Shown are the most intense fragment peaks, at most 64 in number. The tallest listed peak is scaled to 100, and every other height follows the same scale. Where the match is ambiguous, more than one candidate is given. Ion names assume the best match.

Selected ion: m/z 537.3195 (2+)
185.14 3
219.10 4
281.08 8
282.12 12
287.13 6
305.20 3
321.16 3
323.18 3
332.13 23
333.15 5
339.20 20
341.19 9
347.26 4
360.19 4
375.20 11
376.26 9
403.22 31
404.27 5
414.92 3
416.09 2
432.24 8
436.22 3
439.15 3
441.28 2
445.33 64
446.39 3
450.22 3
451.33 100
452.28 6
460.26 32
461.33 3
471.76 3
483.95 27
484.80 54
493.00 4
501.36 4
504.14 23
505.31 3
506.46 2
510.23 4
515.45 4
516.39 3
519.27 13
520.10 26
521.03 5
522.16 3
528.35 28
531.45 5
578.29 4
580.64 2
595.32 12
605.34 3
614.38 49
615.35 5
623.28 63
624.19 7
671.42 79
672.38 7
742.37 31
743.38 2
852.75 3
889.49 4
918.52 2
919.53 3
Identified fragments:
- y(1), 451.33
- y(2), 614.38
- y(3), 671.42
- y(4), 742.37
- y(5), 889.49
- y(5)++, 445.33
- b(2), 185.14
- b(3), 332.13
- b(4), 403.22
- b(5), 460.26
- b(6), 623.28
- b(6)-H2O, 605.34
- a(4), 375.20
- a(5), 432.24
- a(6), 595.32
- precursor-H2O++, 528.35
- b(4) isotope, 404.27
- y(1) isotope, 452.28
- b(5) isotope, 461.33
- y(2) isotope, 615.35
- b(6) isotope, 624.19
- y(3) isotope, 672.38
- y(4) isotope, 743.38
Proposed peptides: {"AIFAGYK[TMTpro]": 0.99}
PTMs: a TMTpro tag on K7
Molecular formula: C46[13C]7H81N9[15N]2O12
Monoisotopic mass: 1072.6242 Da
Precursor mass error: +0.3 ppm
Bonds covered: 5 of 6
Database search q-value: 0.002
Organism: Homo sapiens
Observed mass: 1072.624 Da

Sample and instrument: Origin (species): Homo sapiens. Digestion protease: trypsin. The fragmentation method was CID, and the measurements were made on Q Exactive HF. MS2 resolution: low (0.5 m/z tolerance).